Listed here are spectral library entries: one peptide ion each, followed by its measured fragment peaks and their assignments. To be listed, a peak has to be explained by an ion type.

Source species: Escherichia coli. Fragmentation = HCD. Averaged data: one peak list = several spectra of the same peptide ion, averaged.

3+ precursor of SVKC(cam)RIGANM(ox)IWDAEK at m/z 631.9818
147.1128 600 y1
242.1500 241 int(IGA)
243.1092 175 int(GAN)
258.1447 209 y2-18
276.1554 198 y2
347.1928 515 y3
356.1926 149 int(IGAN)
375.1699 102 int(NM(ox)I)
390.1428 131 int(GANM(ox))
458.2119 117 b4-17
462.2195 546 y4
511.7351 161 y8^2
615.3106 148 b11-17^2
648.2983 999 y5
761.3844 702 y6
844.4147 133 y7-64
908.4189 276 y7
958.4597 192 y8-64
1022.4607 287 y8
1029.4919 106 y9-64
1086.5242 330 y10-64
1093.5005 215 y9
1150.5233 698 y10
Match confidence: 99%

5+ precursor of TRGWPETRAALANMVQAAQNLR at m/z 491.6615
175.1191 142 y1
186.0877 38 int(AN)
241.1285 29 b2-17
251.1315 27 b4^2
258.1566 23 b2
288.2033 68 y2
385.2199 36 y3-17
402.2466 193 y3
513.2745 95 y4-17
528.2734 44 b9^2
530.3055 349 y4
555.2852 28 int(PETRA)
563.7917 211 b10^2
601.3420 219 y5
611.3270 25 b11-18^2
620.3340 333 b11^2
655.3523 44 y6-17
655.8522 414 b12^2
672.3799 354 y6
703.8655 37 b13-18^2
704.3635 41 b13-17^2
712.8737 999 b13^2
778.3931 317 b14^2
783.4105 111 y7-17
800.4372 358 y7
819.4084 40 b15-17^2
827.9265 109 b15^2
891.9553 26 b16^2
899.5092 36 y8
Match confidence: 99%

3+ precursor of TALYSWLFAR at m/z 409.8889
86.0972 999 imm L/I
120.0812 665 imm F
136.0763 168 imm Y
145.0975 130 a2
158.0927 43 y1-17
159.0922 236 imm W
173.0927 105 b2
175.1195 210 y1
233.1655 258 int(LF-28)
246.1574 108 y2
249.1603 39 int(LY-28)
251.1052 53 int(YS)
261.1608 72 int(LF)
277.1553 40 int(LY)
286.1779 71 b3
393.2256 404 y3
506.3109 170 y4
Match confidence: 99%

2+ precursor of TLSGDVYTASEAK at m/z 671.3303
102.0555 58 imm E
129.1025 195 y1-18
136.0759 317 imm Y
147.1129 153 y1
187.1443 999 a2
197.1294 91 b2-18
215.1395 257 b2
218.1508 53 y2
434.2257 86 y4
606.3088 79 y6
769.3814 186 y7
1127.5157 240 y11
Match confidence: 99%